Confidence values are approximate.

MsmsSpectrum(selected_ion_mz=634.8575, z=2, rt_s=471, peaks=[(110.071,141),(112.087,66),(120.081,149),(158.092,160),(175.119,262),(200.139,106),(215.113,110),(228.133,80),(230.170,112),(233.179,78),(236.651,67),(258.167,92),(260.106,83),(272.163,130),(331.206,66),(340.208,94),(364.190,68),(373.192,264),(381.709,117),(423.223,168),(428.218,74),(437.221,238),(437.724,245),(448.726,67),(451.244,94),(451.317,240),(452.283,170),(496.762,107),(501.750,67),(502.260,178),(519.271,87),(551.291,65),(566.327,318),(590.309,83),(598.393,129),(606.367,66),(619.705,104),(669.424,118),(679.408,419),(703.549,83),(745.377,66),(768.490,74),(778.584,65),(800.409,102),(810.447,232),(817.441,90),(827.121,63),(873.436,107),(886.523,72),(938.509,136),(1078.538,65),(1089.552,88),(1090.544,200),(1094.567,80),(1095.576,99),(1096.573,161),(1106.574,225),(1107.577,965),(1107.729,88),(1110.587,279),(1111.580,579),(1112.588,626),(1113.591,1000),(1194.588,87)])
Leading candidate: (tmtpro)-FNLMQVGR
Match confidence: high
Runners-up: none
Calculated monoisotopic mass: 1267.7032 Da | Precursor error: -2.1 ppm | Share of listed intensity explained: 24% | Backbone bonds with an ion: 6 of 7 | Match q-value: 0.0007 | Source protein: GTPase-activating protein and VPS9 domain-containing protein 1 (GAPVD1, Q14C86) | Residues: 339-346 | Order taken from the database: V6-G7
Peaks accounted for: immonium R-NH3 at 112.087; immonium F at 120.081; y(1)-NH3 at 158.092; y(1) at 175.119; y(2)-NH3 at 215.113; y(3) at 331.206; internal LMQ at 373.192; b(1) at 452.283; b(2) at 566.327; y(5) at 590.309; b(3) at 679.408; y(7)-NH3 at 800.409; b(4) at 810.447; y(7) at 817.441; b(5) at 938.509

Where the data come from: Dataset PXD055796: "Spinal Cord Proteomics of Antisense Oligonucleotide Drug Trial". The biological material was derived from Homo sapiens. The sample: run type: fraction series; material: spinal cord tissue; extract: high-pH reversed-phase peptide fraction; fraction: 24. The sample was digested using trypsin. The peptide ions were fragmented by HCD; the mass spectrometer was Orbitrap Astral.